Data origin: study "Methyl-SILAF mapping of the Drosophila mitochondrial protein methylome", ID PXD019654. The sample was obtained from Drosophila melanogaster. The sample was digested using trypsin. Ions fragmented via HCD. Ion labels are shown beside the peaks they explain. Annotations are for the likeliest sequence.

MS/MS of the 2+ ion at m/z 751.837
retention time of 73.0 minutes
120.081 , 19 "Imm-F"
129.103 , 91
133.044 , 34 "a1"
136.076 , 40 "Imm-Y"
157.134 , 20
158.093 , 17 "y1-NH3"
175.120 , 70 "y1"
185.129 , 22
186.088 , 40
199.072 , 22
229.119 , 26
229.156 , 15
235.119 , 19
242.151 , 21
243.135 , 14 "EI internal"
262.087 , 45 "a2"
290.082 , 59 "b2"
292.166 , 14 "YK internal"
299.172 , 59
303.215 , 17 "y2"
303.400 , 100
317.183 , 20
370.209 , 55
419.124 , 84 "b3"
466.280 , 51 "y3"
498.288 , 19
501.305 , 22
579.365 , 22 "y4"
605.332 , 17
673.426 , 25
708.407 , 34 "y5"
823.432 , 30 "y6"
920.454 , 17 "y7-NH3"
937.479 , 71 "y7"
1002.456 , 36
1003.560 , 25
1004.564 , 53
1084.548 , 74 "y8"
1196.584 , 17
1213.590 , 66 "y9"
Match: C(+57.02)EEFNDEIYKR, probability 99%
Mods: carbamidomethylation on C1
Calculated mass: 1501.6507 Da
Matched intensity: 52%
Bonds covered: 9 of 10
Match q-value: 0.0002
Protein's organism: Drosophila melanogaster
Measured neutral mass: 1501.659 Da
Specificity: one end was not made by the enzyme
Residues the ladder does not order: C1-E2